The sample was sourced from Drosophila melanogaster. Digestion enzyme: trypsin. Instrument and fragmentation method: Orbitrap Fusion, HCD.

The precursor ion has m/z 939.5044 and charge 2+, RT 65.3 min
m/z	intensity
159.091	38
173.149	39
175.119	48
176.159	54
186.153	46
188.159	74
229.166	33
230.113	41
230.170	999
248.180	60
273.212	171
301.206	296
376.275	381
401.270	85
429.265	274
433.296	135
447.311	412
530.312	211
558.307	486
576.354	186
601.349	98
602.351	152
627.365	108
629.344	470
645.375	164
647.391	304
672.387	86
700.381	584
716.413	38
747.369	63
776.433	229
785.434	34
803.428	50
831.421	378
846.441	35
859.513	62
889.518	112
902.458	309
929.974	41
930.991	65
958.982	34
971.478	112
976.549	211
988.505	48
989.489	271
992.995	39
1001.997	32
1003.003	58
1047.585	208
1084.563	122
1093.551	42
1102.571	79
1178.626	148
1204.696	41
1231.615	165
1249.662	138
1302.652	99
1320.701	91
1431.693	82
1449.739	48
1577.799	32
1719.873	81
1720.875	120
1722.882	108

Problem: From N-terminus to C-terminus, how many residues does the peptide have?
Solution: The peptide is 14 residues long.

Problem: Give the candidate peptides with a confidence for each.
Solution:
1) (+229.16)-AQEAAMASIEAEAK(+229.16) (near certain, 99%)

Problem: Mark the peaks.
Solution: {"tag ion": 230.170, "a1+": 273.212, "b1+": 301.206, "y1+": 376.275, "a2+": 401.270, "b2+": 429.265, "y2+": 447.311, "a3+": 530.312, "b3+": 558.307, "y3+": 576.354, "a4+": 601.349, "b4+": 629.344, "y4+": 647.391, "a5+": 672.387, "b5+": 700.381, "y5+": 776.433, "a6+": 803.428, "b6+": 831.421, "y6+": 889.518, "b7+": 902.458, "precursor-NH3++": 930.991, "b8-H2O+": 971.478, "y7+": 976.549, "b8+": 989.489, "y8+": 1047.585, "b9-H2O+": 1084.563, "b9+": 1102.571, "y9+": 1178.626, "b10+": 1231.615, "y10+": 1249.662, "b11+": 1302.652, "y11+": 1320.701, "b12+": 1431.693, "y12+": 1449.739, "y13+": 1577.799}

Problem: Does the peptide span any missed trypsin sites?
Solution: None were missed.

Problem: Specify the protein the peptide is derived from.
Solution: Ryanodine receptor (RyR, Q24498), residues 4600 to 4613; the same sequence is also encoded elsewhere (other genes: 1).